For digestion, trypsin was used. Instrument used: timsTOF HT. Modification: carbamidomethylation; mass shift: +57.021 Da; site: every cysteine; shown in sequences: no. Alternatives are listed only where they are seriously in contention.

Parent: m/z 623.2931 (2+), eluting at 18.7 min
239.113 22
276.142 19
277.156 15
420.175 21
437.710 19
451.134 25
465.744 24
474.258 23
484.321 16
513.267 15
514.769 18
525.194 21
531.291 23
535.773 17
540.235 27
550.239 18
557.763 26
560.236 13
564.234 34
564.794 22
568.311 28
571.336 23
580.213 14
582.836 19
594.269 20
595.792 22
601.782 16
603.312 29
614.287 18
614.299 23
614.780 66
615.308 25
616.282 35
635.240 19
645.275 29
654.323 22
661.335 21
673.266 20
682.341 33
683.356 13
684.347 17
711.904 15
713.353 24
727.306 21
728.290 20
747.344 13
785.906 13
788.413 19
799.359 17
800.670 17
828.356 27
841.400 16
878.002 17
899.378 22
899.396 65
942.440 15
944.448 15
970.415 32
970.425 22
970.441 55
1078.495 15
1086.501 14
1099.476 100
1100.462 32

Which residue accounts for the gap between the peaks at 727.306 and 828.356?
The gap equals 101.050 and corresponds to threonine (T), which has a residue mass of 101.048.

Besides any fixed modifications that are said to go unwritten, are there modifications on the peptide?
None.

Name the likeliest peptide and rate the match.
RYEDYTAAEK
Assignment confidence: 0.99
Close rivals: none

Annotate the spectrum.
550.24: b9 2+
564.23: b4
614.29: precursor-H2O 2+
614.78: precursor-NH3 2+
682.34: y6
727.31: b5
828.36: b6
899.40: b7
942.44: a8
970.43: b8
1099.48: b9

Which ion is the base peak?
The peak at m/z 1099.476 belongs to b9, i.e. the first 9 residues (RYEDYTAAE), charge 1+.

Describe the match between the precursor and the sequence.
Since the calculated m/z is 623.2909, the error works out to +3.5 ppm.

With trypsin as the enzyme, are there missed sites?
Missed cleavages: 1; C-terminal to R1.

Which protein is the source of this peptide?
DNA-directed RNA polymerase subunit K (NEF87_003941, A0ABY6HYK2), residues 7 to 16.